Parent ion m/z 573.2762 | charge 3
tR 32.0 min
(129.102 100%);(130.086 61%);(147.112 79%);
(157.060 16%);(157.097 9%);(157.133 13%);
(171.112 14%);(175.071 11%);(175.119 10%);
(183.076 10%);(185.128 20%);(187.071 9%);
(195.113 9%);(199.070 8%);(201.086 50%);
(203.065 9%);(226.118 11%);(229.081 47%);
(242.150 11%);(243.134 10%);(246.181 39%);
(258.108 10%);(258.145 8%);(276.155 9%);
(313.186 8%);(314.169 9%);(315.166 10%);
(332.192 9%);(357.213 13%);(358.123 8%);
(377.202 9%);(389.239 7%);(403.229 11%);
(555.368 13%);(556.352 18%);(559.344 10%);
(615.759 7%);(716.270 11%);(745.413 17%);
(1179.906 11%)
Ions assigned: 147.11 [y1] | 246.18 [y2] | 559.34 [y5] | 745.41 [y7] | 229.08 [b2] | 358.12 [b3] | 716.27 [b6] | 615.76 [b11²⁺] | 129.10 [y1-H2O] | 130.09 [y1-NH3] | 357.21 [y3-H2O] | 201.09 [a2] | 157.13 [int AL-CO] | 185.13 [int AL] | 187.07 [int EG] | 243.13 [int LE] | 258.11 [int GEA] | 258.15 [int KE] | 314.17 [int EAL] | 315.17 [int KEG]
Top hit: (+26.02)-SDEDKDKEGEALEVK
Confidence in the match: 0.85
Theoretical neutral mass: 1716.8054 Da
Intensity explained: 71%
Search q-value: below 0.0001
From protein: Mitochondrial import receptor subunit TOM70 (TOMM70, O94826)
Location: 279-293
Organism: Homo sapiens
Neutral mass: 1716.807 Da
Stretches of unproven order: S1-D2, D4-D6, K7-E8, G9-E10, L12-E13

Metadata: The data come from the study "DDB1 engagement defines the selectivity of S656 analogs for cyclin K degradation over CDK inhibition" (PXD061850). Derived from Homo sapiens. Sample conditions: strain: OCI-AML5; material: cells. Protein digestion was performed with trypsin. Which instrument and fragmentation? Q Exactive HF and HCD.